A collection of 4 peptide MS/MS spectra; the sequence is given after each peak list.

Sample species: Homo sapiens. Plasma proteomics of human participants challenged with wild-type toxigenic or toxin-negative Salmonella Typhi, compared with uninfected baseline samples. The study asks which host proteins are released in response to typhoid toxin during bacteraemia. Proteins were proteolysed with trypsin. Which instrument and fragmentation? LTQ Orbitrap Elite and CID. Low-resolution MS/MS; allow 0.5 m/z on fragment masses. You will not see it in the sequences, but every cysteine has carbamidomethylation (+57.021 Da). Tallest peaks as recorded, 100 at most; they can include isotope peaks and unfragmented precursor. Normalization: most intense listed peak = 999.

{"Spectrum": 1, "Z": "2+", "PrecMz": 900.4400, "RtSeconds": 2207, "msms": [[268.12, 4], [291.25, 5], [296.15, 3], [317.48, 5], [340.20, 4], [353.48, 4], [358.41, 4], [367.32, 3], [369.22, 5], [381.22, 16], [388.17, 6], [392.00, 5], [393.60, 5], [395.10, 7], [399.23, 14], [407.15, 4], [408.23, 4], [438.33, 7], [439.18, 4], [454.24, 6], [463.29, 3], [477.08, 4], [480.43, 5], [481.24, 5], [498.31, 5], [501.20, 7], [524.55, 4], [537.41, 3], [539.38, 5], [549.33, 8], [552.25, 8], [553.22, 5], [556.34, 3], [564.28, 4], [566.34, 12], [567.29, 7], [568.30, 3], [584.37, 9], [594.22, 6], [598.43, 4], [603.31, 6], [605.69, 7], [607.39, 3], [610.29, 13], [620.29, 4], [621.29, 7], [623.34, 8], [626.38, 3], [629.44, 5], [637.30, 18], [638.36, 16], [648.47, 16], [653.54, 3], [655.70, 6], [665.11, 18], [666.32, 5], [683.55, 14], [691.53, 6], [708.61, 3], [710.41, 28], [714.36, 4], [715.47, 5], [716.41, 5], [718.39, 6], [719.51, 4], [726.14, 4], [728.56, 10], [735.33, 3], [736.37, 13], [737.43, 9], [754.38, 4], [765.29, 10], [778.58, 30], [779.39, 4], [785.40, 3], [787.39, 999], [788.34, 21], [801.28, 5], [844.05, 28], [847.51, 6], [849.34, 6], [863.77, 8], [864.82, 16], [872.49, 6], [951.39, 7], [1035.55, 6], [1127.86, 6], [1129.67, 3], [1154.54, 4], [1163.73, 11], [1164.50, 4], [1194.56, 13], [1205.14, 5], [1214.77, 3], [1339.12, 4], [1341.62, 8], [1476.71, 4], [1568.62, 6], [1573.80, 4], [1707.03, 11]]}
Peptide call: LLPGPQENSVQSSACGR, 90%
Ion assignments: 710.41 y13++, 787.39 y15++, 844.05 y16++, 778.58 y15-H2O++

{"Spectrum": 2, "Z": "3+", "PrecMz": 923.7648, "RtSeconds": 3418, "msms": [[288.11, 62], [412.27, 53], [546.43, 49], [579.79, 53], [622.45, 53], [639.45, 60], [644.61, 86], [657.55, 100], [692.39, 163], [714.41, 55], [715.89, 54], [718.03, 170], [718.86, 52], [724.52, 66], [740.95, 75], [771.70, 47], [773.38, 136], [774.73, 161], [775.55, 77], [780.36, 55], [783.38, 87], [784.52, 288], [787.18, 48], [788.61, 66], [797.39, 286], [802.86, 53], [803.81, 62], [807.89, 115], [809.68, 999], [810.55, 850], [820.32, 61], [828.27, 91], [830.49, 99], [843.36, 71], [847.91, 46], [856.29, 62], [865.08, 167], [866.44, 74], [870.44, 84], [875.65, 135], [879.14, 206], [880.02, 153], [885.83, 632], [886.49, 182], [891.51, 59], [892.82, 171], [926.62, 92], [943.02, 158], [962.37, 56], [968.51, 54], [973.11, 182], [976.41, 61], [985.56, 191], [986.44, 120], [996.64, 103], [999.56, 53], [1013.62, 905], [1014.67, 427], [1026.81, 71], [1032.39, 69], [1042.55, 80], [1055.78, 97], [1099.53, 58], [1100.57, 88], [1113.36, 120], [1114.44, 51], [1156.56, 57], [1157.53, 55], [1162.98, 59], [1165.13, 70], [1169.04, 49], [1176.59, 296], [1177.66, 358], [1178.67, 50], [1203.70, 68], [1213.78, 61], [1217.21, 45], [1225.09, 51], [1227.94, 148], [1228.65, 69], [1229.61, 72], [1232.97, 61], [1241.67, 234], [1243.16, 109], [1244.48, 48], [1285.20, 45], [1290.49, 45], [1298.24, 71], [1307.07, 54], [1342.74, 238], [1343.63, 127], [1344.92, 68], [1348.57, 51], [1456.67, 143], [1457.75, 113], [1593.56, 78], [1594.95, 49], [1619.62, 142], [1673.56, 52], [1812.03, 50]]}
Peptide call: DGREWEIVNQDNHYSPHFQEIR, 99%
Ion assignments: 692.39 y5+, 926.62 y7+, 1013.62 y8+, 1176.59 y9+, 657.55 y10++, 714.41 y11++, 892.82 y14++, 1156.56 y18++, 885.83 y21+++, 773.38 b6+, 886.49 b7+, 985.56 b8+, 1099.53 b9+, 1342.74 b11+, 1456.67 b12+, 797.39 b13++, 879.14 b14++, 1113.36 b18++, 1241.67 b20++, 828.27 b20+++, 1298.24 b21++, 996.64 y8-NH3+, 968.51 b8-NH3+, 986.44 b8+ iso1, 1014.67 y8+ iso1, 1343.63 b11+ iso1, 1457.75 b12+ iso1

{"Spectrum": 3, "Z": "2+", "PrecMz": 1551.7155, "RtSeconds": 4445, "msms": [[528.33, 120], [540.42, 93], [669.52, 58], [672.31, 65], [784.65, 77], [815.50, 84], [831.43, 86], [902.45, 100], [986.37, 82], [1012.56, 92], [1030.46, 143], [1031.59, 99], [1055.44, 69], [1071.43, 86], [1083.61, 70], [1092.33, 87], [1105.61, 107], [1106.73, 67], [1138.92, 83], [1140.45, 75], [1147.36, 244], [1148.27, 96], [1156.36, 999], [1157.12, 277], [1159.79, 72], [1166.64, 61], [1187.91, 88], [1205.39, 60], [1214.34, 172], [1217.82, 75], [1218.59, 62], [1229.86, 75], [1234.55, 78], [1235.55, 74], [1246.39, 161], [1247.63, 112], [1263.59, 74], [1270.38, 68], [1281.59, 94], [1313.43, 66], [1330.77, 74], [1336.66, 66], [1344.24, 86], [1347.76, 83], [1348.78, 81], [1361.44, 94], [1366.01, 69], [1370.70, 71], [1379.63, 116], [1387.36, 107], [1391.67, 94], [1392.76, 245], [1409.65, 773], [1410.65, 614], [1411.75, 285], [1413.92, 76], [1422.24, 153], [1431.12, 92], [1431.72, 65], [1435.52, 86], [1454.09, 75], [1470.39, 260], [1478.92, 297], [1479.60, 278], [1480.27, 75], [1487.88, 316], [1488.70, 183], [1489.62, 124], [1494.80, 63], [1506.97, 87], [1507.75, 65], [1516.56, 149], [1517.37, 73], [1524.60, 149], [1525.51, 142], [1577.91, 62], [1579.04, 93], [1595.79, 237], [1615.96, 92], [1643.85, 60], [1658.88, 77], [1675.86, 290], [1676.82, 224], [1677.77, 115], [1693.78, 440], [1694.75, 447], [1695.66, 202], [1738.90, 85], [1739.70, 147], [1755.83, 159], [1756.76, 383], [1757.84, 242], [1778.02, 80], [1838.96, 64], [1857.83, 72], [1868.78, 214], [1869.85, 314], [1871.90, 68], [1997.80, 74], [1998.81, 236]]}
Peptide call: ELSSFIDKGQELCADYSENTFTEYKK, 99%
Ion assignments: 815.50 y6+, 1030.46 y8+, 1159.79 y9+, 1246.39 y10+, 1409.65 y11+, 1524.60 y12+, 1595.79 y13+, 1755.83 y14+, 1868.78 y15+, 1997.80 y16+, 1156.36 y19++, 1270.38 y21++, 1387.36 y23++, 1105.61 b10+, 1234.55 b11+, 1347.76 b12+, 1693.78 b15+, 1012.56 y8-H2O+, 1391.67 y11-H2O+, 902.45 b8-H2O+, 1330.77 b12-NH3+, 1675.86 b15-H2O+, 1838.96 b16-H2O+, 1031.59 y8+ iso1, 1106.73 b10+ iso1, 1235.55 b11+ iso1, 1348.78 b12+ iso1, 1410.65 y11+ iso1, 1525.51 y12+ iso1, 1676.82 b15-H2O+ iso1, 1694.75 b15+ iso1

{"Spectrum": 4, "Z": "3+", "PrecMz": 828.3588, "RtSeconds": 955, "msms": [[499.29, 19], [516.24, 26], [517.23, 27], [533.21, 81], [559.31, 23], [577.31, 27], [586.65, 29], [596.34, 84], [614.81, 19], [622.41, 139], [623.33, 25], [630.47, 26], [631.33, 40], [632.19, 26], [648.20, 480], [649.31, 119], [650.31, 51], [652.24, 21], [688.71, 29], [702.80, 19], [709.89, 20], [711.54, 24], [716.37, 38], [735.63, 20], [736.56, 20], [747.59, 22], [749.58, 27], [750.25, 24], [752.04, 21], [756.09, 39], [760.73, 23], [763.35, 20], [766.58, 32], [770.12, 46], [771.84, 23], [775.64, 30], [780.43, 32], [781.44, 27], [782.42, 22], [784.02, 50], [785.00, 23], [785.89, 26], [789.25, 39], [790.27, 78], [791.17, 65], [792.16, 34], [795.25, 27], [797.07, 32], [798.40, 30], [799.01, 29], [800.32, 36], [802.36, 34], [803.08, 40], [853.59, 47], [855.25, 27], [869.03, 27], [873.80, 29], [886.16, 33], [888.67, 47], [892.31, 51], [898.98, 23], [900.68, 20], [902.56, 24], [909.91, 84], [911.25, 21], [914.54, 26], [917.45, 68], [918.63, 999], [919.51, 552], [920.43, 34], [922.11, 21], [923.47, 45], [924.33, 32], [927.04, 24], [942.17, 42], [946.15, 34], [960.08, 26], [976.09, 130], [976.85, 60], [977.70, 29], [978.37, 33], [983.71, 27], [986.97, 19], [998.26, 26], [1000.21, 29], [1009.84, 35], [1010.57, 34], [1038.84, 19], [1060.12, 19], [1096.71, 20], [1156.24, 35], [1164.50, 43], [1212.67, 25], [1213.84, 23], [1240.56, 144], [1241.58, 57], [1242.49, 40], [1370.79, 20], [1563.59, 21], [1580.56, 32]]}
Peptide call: RCTDDVRPQDCYHGAGEQYR, 99%
Ion assignments: 652.24 y5+, 780.43 y7+, 917.45 y8+, 1240.56 y10+, 1580.56 y13+, 918.63 y15++, 976.09 y16++, 533.21 b4+, 648.20 b5+, 622.41 b10++, 577.31 y4-H2O+, 649.31 b5+ iso1, 1241.58 y10+ iso1